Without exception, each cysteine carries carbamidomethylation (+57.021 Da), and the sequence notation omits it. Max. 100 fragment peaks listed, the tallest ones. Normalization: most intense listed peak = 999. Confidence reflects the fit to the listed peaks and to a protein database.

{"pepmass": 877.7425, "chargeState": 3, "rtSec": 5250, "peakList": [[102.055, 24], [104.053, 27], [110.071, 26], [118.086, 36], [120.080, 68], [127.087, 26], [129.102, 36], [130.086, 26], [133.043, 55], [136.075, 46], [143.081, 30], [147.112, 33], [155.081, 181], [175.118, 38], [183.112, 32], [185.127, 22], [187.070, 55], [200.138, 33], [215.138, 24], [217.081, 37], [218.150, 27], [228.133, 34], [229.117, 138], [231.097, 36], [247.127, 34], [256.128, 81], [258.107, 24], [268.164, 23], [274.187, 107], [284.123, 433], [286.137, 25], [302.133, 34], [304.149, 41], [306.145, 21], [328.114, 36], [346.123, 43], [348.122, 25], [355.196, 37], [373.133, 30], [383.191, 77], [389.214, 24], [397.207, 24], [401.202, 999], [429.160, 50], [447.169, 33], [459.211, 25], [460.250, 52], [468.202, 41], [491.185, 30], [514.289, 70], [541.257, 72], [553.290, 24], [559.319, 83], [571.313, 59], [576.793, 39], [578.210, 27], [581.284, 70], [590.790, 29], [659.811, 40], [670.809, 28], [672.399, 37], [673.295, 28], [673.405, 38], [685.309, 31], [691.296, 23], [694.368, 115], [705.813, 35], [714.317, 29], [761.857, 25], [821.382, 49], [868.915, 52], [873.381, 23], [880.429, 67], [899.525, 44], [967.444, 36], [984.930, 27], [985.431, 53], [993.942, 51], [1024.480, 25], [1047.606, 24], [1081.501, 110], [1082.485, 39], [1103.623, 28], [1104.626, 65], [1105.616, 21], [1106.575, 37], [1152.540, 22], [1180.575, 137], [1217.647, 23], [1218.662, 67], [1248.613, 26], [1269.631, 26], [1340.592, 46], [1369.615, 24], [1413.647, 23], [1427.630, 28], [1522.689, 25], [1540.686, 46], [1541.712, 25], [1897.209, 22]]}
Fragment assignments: 102.055 -> immonium E | 104.053 -> immonium M | 110.071 -> immonium H | 118.086 -> y1 | 127.087 -> internal PG-CO | 133.043 -> a1 | 155.081 -> internal PG | 187.070 -> internal GE | 215.138 -> internal IT | 217.081 -> internal ES | 229.117 -> y2-H2O | 231.097 -> internal TE | 247.127 -> y2 | 268.164 -> internal LPG | 284.123 -> internal PGE | 286.137 -> y3-H2O | 304.149 -> y3 | 328.114 -> internal TED-H2O | 346.123 -> internal TED | 348.122 -> internal DTM | 383.191 -> y4-H2O | 397.207 -> internal LPGE | 401.202 -> y4 | 447.169 -> internal TEDT | 468.202 -> b4 | 514.289 -> y5 | 541.257 -> b11++ | 553.290 -> a5 | 581.284 -> b5 | 590.790 -> b12++ | 670.809 -> b13++ | 694.368 -> b6 | 714.317 -> b14++ | 761.857 -> b15-H2O++ | 821.382 -> b16++ | 880.429 -> b8 | 984.930 -> b19-H2O++ | 985.431 -> b19-H2O++ 13C | 993.942 -> b19++ | 1024.480 -> b10 | 1081.501 -> b11 | 1180.575 -> b12 | 1340.592 -> b13 | 1427.630 -> b14 | 1522.689 -> b15-H2O
ID: CVAHLIGESGGVCSITEDTMLPGEV (99%)
Calculated mass: 2630.2026 Da; Share of listed intensity explained: 64%; Bonds covered: 16 of 24; Protein: malate dehydrogenase (NADP(+)) (MARPO_0031s0108, A0A2R6X7Q8); Location: 654-678; Protein's organism: Marchantia polymorpha; Neutral mass: 2630.206 Da; Order not fixed by the main ion series: C1-H4, G7-E8, S9-G10, I15-T16, E17-T19

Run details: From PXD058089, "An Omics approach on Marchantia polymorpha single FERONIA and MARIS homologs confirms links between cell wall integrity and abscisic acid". Organism: Marchantia polymorpha. Sample details: run type: fraction series; material: thallus with rhizoids; pooled conditions: Tak-1, Tak-2, Mpfer-1, Mpmri-1; extract: strong cation exchange fractionation; fraction: SCX fraction 6. Protease for the digest: trypsin. Tandem mass spectra were obtained on Q Exactive Plus by means of HCD fragmentation.